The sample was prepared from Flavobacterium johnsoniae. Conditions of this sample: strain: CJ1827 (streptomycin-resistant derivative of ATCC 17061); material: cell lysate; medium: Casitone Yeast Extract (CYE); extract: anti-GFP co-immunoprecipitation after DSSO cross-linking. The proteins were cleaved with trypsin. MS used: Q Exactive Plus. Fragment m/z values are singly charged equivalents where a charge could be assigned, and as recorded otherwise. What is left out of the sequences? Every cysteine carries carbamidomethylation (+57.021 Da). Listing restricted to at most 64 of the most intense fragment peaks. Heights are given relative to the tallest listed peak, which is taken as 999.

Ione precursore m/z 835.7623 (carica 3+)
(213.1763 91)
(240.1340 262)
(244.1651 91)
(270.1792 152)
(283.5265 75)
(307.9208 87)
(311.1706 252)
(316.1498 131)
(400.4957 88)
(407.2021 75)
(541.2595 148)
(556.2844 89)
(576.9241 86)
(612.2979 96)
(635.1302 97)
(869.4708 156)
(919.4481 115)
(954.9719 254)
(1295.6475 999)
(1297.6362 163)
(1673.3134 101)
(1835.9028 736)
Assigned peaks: 244.1651 is y2 +PK; 869.4708 is y8; 1295.6475 is y12; 1835.9028 is y18; 270.1792 is b3 +GLV; 240.1340 is internal APA; 311.1706 is internal APAA; 316.1498 is internal VTD; 541.2595 is internal PAAAET
Best hit: GLVTDLAPAAAETPEEAPAAEEKPK
Assignment confidence: about even
Measured neutral mass: 2504.265 Da